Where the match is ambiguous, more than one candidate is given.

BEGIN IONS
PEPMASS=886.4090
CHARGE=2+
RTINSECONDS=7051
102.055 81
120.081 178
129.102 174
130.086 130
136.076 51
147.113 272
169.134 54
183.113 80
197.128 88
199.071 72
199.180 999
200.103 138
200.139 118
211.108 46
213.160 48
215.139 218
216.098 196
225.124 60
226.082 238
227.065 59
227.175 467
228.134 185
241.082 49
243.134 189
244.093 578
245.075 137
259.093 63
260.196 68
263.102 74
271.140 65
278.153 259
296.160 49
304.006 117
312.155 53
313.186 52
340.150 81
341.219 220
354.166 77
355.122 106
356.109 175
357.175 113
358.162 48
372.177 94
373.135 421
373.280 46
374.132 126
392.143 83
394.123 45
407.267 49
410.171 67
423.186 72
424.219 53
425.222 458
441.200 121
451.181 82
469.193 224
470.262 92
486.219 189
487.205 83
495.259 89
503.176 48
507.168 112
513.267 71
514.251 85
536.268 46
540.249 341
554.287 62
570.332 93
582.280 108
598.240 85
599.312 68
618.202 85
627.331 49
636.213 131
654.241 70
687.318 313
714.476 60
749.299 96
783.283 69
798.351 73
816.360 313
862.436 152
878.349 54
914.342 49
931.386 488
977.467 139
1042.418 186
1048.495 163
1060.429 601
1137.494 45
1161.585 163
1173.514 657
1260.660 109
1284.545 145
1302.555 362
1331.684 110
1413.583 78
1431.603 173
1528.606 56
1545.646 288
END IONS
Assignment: LLNEELEDEFDFMK (prob. 99%)
Chemical formula: C79H118N16O28S | Calculated monoisotopic mass: 1770.8022 Da | Error: +0.7 ppm | Bonds covered: 12 of 13 | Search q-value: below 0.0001 | Taxon: Helicobacter cinaedi | Neutral mass: 1770.803 Da
What each peak is:
199.18,a2
1173.51,y9
1060.43,y8
244.09,internal NE
931.39,y7
227.18,b2
425.22,y3
373.14,internal NEE
1302.56,y10
540.25,y4
687.32,y5
816.36,y6
1545.65,y12
147.11,y1
278.15,y2
226.08,internal NE-H2O
341.22,b3
215.14,internal EL-CO
216.10,internal NE-CO
486.22,internal LNEE
243.13,internal EL
1042.42,y8-H2O
228.13,internal LN
120.08,immonium F
129.10,y1-H2O
1431.60,y11
1284.55,y10-H2O
245.08,internal ED
130.09,y1-NH3
374.13,internal DEF-H2O
200.14,internal LN-CO
357.18,internal LNE
582.28,b5-NH3
372.18,internal EEL
470.26,b4
392.14,internal DEF
487.21,internal ELED
340.15,internal LED-H2O
102.06,immonium E
1413.58,y11-H2O
354.17,internal EEL-H2O
263.10,internal FD
798.35,y6-H2O
410.17,internal FDF
259.09,internal EE
225.12,internal EL-H2O
227.07,internal ED-H2O
1528.61,y12-NH3
241.08,internal EE-H2O
358.16,internal LED

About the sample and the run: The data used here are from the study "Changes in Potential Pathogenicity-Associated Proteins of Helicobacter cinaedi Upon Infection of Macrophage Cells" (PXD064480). Sample from Helicobacter cinaedi CCUG 18818 = ATCC BAA-847. Sample conditions: strain: ATCC BAA-847. The proteins were cleaved with trypsin. Mass spectrometer: Q Exactive HF.